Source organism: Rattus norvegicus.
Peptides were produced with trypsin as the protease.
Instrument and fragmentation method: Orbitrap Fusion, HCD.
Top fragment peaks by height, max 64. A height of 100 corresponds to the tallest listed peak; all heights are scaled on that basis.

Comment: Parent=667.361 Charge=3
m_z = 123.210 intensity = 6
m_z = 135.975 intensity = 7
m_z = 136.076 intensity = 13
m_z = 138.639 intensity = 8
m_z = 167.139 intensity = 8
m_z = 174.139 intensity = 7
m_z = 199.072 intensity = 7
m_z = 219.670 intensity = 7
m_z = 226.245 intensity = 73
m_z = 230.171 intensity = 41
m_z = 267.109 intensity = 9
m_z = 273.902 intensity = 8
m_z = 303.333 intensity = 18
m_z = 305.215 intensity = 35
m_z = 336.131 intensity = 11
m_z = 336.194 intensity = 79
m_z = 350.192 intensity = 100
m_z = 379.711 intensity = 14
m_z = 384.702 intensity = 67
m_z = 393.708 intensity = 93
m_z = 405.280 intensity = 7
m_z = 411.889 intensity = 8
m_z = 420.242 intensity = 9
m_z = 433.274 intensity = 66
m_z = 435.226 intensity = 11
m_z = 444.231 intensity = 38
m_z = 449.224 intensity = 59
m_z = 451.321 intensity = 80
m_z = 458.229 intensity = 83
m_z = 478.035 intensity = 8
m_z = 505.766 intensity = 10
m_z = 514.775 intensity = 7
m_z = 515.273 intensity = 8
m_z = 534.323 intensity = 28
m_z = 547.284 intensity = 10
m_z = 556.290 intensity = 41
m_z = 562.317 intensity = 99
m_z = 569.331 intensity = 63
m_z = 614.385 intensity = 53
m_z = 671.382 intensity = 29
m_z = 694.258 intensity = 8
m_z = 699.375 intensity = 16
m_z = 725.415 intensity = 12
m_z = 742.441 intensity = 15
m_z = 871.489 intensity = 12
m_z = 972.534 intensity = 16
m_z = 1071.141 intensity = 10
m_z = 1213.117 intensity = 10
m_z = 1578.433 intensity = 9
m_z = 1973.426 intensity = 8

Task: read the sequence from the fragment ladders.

Precursor m/z 667.361, charge 3+, neutral mass 1999.061 Da.

y series from the C-terminal end, starting value H2O + H+ (19.018):
y1 451.321: +432.303 = K(+304.21)
y2 614.385: +163.064 = Y
y3 742.441: +128.056 = Q
y4 871.489: +129.048 = E
y5 972.534: +101.045 = T
From the last y ion to the whole peptide (MH+): 1027.53 = a gap of unknown composition

The b ions, taken from the N-terminus, build up from a proton (1.007):
b1 433.274: +432.267 = Q with the terminal +304.21
b2 562.317: +129.043 = E
b3 699.375: +137.058 = H

From b 699.375, y 972.534 and the neutral mass: 329.17 = a gap of unknown composition

Reading, N- to C-terminus: [TMTpro]-QEH[329.17]TEQYK[TMTpro] (unresolved stretches are given as masses).

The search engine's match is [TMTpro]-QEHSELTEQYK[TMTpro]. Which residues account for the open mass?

SEL weighs 329.159, for the gap of 329.17.
Calculated mass 1999.051 Da; observed 1999.061 Da.

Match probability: 99%
Peaks accounted for:
  451.321 y1
  614.385 y2
  742.441 y3
  871.489 y4
  972.534 y5
  433.274 b1
  562.317 b2
  699.375 b3
  350.192 b3^2+
  393.708 b4^2+
  458.229 b5^2+
  514.775 b6^2+
  725.415 y3-NH3
  384.702 b4-H2O^2+
  449.224 b5-H2O^2+
  505.766 b6-H2O^2+
  556.290 b7-H2O^2+
  405.280 a1
  534.323 a2
  671.382 a3
  267.109 int. EH
  136.076 imm. Y
  305.215 intact tag
  515.273 b6^2+ isotope